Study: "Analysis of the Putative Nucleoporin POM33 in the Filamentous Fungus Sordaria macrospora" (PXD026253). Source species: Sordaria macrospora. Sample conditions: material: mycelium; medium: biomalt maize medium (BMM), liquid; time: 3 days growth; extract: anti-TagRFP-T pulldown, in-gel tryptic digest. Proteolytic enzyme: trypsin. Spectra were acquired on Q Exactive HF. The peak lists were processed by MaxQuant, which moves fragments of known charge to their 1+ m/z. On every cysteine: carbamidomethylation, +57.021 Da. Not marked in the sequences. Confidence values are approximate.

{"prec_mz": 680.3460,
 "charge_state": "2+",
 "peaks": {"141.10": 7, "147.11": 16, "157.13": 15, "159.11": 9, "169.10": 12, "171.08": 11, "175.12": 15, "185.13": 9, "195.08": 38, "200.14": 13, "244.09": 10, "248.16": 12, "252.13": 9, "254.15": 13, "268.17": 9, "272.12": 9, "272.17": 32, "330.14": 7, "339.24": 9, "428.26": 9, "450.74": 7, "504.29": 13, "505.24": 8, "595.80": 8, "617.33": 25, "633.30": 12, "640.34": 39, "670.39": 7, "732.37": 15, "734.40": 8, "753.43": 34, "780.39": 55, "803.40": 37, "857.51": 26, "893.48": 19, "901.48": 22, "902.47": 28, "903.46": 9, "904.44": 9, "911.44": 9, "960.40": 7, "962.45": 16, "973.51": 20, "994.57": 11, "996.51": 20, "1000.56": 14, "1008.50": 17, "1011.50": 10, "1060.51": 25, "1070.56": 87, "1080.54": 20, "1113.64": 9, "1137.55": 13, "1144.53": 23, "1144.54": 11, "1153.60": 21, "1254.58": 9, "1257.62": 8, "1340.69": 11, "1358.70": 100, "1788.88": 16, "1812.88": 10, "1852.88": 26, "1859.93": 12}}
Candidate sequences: {"TSTPAVAVQWGDK": "99%"}
Mods: none
Chemical formula: C60H94N16O20
Theoretical neutral mass: 1358.6830 Da
Precursor mass error: -4.1 ppm
Explained intensity: 23%
Bonds covered: 8 of 12
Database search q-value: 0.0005
Species: Sordaria macrospora
Order not fixed by the main ion series: T1-T3, W10-D12
Fragment matches: 147.11 y_1, 171.08 b_2-18, 268.17 PAV internal, 272.12 b_3-18, 505.24 y_4, 633.30 y_5, 732.37 y_6, 803.40 y_7, 902.47 y_8, 973.51 y_9, 1070.56 y_10, 1153.60 y_11-18